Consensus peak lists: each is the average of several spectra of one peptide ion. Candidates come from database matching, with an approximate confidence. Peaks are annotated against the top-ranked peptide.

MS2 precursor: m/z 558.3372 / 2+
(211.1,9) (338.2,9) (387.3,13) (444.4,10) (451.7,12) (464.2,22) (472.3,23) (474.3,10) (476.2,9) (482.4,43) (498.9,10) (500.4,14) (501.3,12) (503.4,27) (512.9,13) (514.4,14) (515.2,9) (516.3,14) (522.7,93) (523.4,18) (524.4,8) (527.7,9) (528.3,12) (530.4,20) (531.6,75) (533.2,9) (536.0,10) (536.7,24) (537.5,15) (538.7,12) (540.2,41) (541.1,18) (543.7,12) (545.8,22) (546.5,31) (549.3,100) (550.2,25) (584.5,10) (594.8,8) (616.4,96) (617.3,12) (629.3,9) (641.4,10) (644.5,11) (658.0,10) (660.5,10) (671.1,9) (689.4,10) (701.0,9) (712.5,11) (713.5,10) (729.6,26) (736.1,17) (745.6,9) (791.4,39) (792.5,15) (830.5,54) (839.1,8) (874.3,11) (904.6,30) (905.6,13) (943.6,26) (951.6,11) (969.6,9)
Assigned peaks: b4 = 387.3; b5-H2O = 482.4; b5 = 500.4; y4 = 503.4; y9²⁺ = 522.7; p-H2O²⁺ = 549.3; y5 = 616.4; y5 13C = 617.3; y6-NH3 = 712.5; y6 = 729.6; y7 = 830.5; y8 = 943.6; b9-H2O = 951.6; b9 = 969.6
Putative peptide: ATITIINELK
How sure: 99%
Competing matches: nothing close
Mods: none
Protein: Myosin type-2 heavy chain 2 (myo3, O14157)
Protein positions: 730-739
Species: Schizosaccharomyces pombe

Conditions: The sample is from Schizosaccharomyces pombe. Note that fragmentation was by CID. Low-resolution MS/MS; allow 0.5 m/z on fragment masses.